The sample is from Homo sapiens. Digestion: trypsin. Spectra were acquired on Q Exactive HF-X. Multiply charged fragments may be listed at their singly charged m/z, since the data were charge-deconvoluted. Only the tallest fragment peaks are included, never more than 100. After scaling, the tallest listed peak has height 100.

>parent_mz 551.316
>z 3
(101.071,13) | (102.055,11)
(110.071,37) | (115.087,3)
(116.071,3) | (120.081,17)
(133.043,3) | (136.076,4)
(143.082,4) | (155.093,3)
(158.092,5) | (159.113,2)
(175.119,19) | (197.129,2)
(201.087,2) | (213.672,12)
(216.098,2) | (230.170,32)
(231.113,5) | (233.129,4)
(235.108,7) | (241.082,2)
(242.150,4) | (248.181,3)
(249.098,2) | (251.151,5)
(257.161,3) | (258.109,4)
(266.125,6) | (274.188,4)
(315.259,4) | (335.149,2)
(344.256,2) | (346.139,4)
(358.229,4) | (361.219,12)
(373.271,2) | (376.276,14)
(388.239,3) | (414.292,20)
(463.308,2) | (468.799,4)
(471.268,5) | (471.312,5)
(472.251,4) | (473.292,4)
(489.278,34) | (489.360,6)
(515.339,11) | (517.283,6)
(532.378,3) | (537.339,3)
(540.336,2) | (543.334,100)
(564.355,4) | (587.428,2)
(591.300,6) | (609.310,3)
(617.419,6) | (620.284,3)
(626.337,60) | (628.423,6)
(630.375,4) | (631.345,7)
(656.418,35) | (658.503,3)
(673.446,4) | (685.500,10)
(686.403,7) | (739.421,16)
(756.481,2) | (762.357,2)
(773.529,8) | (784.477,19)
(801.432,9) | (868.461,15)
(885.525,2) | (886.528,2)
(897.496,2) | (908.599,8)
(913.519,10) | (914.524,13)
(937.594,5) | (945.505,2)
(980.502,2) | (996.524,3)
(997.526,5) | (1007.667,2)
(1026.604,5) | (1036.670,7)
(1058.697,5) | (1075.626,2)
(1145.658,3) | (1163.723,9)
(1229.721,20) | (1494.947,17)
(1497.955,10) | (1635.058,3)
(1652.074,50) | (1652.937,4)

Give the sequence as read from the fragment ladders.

At charge 3+, a precursor m/z of 551.316 gives a neutral mass of 1650.926 Da.

y series, reading in from the C-terminus, initial value water plus a proton (19.018):
y1 175.119: +156.101 = R
y2 274.188: +99.069 = V
y3 361.219: +87.031 = S
y4 489.278: +128.059 = Q
y5 626.337: +137.059 = H
y6 739.421: +113.084 = L/I
y7 868.461: +129.040 = E
y8 996.524: +128.063 = Q
The last y ion falls 655.41 short of MH+, which corresponds to a stretch of undetermined residues

b ladder, read from the N-terminal end, beginning with a proton (1.007):
b2 414.292: +413.285 = maybe A + L/I, after taking off the terminal +229.16; order not shown
b3 543.334: +129.042 = E
b4 656.418: +113.084 = L/I
b5 784.477: +128.059 = Q
b6 913.519: +129.042 = E
b7 1026.604: +113.085 = L/I

Combined: [gap 413.285]ELQELHQSVR. These steps give only the mass of each gap. Any L could be I.

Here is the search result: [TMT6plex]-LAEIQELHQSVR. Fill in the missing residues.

413.285 Da is [TMT6plex]-LA, whose residues add up to 413.284.
Total: 1650.926 Da calculated, 1650.926 Da from the precursor.

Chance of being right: 0.99
Fragment assignments: 543.334 (b3); 626.337 (y5); 110.071 (immonium H); 656.418 (b4); 489.278 (y4); 230.170 (intact tag); 414.292 (b2); 784.477 (b5); 175.119 (y1); 739.421 (y6); 868.461 (y7); 101.071 (immonium Q); 361.219 (y3); 102.055 (immonium E); 515.339 (a3); 913.519 (b6); 628.423 (a4); 266.125 (int(HQ)); 1026.604 (b7); 158.092 (y1-17); 251.151 (int(LH)); 471.268 (y4-18); 258.109 (int(QE)); 472.251 (y4-17); 242.150 (int(IQ)); 315.259 (a1); 274.188 (y2); 996.524 (y8); 1145.658 (b8-18); 257.161 (y2-17); 609.310 (y5-17); 756.481 (a5); 216.098 (int(QS)); 201.087 (int(AE)); 885.525 (a6)